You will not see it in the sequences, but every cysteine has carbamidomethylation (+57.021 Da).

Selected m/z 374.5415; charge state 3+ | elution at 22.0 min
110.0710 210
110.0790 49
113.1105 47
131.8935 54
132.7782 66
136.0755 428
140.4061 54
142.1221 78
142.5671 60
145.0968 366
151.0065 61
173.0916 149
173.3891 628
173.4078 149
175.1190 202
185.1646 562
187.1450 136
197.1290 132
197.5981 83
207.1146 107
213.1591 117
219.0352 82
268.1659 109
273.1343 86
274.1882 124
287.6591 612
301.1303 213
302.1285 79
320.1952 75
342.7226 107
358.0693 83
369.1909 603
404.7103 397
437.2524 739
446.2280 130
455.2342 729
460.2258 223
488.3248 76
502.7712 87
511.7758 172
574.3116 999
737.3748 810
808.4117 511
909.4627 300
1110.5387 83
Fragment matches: {"H immonium": 110.0710, "Y immonium": 136.0755, "internal-TA-CO": 145.0968, "internal-TA": 173.0916, "y1": 175.1190, "a2": 185.1646, "b2": 213.1591, "internal-YH-CO": 273.1343, "y2": 274.1882, "y4++": 287.6591, "internal-YH": 301.1303, "y5++": 369.1909, "y6++": 404.7103, "y3": 437.2524, "y7-H2O++": 446.2280, "y7++": 455.2342, "y8-H2O++": 502.7712, "y8++": 511.7758, "y4": 574.3116, "y5": 737.3748, "y6": 808.4117, "y7": 909.4627}
Likeliest peptide: VLTAYHYVR
Estimated confidence: secure
Calculated monoisotopic mass: 1120.6029 Da; Intensity explained: 77%; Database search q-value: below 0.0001; Peptide ends: one end was not made by the enzyme; Stretches of unproven order: none

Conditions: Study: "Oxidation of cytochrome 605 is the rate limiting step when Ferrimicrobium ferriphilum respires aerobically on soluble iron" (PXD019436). The sample comes from Ferrimicrobium acidiphilum DSM 19497. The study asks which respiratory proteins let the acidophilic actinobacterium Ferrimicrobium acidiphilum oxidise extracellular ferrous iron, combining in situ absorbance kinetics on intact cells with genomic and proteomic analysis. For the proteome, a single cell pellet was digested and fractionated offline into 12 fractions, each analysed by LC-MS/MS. Conditions of this sample: run type: fraction series; strain: DSM 19497; material: cells; fraction: basic reverse phase fraction 11. The proteins had been digested by trypsin. Instrument: Orbitrap Fusion; fragmentation: HCD.